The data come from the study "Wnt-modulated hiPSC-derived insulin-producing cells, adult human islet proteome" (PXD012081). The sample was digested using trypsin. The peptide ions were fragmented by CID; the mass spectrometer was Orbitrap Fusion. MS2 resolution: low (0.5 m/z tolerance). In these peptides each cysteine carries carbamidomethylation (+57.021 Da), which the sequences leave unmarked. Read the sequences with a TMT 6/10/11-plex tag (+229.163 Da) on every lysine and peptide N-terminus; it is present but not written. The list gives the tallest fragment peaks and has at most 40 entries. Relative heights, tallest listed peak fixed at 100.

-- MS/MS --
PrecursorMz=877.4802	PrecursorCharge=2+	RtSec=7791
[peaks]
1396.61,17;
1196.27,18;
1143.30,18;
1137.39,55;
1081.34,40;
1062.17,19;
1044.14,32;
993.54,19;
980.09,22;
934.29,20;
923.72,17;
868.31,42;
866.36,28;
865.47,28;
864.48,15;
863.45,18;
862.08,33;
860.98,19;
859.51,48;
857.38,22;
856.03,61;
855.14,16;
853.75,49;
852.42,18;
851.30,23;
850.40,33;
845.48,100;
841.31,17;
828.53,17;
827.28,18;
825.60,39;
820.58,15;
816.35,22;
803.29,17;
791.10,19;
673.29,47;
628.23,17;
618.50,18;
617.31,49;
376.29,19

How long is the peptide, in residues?
11 residues long.

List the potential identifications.
QSIDFMADLQK
Chance of being right: 0.99

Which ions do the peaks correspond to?
376.29 → y1+
617.31 → y3+
1081.34 → y7+
1196.27 → y8+
1396.61 → y10+
673.29 → b4+
820.58 → b5+
1137.39 → b8+
803.29 → y5+ or b5-NH3+
934.29 → y6+ or b6-NH3+
868.31 → p-H2O++
618.50 → y3+ isotope

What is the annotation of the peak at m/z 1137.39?
Peak at m/z 1137.39, assigned b8+: the first 8 residues (QSIDFMAD), charge 1+.